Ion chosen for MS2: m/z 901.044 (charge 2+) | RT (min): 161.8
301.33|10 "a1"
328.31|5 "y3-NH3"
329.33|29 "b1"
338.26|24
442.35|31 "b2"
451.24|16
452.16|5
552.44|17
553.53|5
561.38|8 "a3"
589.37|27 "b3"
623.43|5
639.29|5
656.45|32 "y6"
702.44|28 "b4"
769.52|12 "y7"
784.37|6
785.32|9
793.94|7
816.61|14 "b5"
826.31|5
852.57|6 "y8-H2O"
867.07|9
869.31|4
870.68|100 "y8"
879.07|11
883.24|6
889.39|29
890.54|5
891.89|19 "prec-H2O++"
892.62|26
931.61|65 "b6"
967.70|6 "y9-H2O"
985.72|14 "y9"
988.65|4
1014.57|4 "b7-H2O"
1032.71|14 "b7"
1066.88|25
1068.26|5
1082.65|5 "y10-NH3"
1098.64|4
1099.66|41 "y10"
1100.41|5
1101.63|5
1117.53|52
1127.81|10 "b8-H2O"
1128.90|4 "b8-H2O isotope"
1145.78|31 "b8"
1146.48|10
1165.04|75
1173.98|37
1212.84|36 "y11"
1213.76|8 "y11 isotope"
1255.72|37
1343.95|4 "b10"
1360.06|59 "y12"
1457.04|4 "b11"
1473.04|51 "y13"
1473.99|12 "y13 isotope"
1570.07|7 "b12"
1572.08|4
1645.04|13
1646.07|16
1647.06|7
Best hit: [+229.1629]-VLFLNDTLPTLLGR [confident]
Formula: C81[13C]4H142N19[15N]O22
Intensity explained: 58%
Backbone bonds with an ion: 11 of 13
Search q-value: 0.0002
Observed mass: 1800.073 Da
Order not fixed by the main ion series: P9-T10, G13-R14

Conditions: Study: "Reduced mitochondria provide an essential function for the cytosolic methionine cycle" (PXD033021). Species sampled: Paratrimastix pyriformis. Digestion was done with trypsin. The peptide ions were fragmented by CID; the mass spectrometer was Orbitrap Fusion. Fragment m/z values are accurate only to about 0.5.